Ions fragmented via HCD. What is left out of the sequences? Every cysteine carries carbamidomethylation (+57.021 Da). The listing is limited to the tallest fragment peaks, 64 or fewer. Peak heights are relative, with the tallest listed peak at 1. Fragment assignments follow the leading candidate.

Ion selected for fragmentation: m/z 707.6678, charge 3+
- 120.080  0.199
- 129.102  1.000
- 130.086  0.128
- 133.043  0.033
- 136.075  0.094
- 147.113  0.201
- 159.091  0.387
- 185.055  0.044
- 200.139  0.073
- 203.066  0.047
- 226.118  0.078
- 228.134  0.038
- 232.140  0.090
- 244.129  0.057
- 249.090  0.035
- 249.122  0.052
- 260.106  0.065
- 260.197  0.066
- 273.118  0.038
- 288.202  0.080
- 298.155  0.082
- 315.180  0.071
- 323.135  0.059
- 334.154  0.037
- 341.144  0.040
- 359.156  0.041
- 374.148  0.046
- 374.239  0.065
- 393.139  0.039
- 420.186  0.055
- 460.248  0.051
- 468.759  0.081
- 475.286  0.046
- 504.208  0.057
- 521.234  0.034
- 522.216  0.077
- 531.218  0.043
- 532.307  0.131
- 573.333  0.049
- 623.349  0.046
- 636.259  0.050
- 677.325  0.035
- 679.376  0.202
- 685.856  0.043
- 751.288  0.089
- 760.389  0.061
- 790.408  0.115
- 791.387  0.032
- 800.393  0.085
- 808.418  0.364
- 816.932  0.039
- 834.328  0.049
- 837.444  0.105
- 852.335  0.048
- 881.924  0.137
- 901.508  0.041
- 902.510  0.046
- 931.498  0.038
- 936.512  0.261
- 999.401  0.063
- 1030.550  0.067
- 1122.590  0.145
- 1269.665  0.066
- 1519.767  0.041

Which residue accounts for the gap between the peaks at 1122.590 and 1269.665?
It works out to 147.075, which fits phenylalanine (F) (residue mass 147.068).

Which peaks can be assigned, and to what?
147.113 = y1 +K; 260.197 = y2 +I; 374.239 = y3 +N; 475.286 = y4 +T; 532.307 = y5 +G; 679.376 = y6 +F; 808.418 = y7 +E; 936.512 = y8 +K; 468.759 = y8++; 1122.590 = y9 +W; 1269.665 = y10 +F; 685.856 = y11++ +T; 800.393 = y13++ +ND; 881.924 = y14++ +Y; 359.156 = b3 +DDK; 522.216 = b4 +Y; 636.259 = b5 +N; 751.288 = b6 +D; 852.335 = b7 +T; 999.401 = b8 +F; 129.102 = y1-H2O; 130.086 = y1-NH3; 790.408 = y7-H2O; 791.387 = y7-NH3; 460.248 = y8-NH3++; 341.144 = b3-H2O; 504.208 = b4-H2O; 834.328 = b7-H2O; 203.066 = a2; 200.139 = int(NI-CO); 228.134 = int(NI); 244.129 = int(DK); 249.122 = int(TF); 273.118 = int(GTN); 315.180 = int(WK); 334.154 = int(FW); 393.139 = int(YND); 420.186 = int(FGTN); 521.234 = int(DKYN); 120.080 = Imm-F; 136.075 = Imm-Y; 159.091 = Imm-W

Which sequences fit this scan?
DDKYNDTFWKEFGTNIK - 99%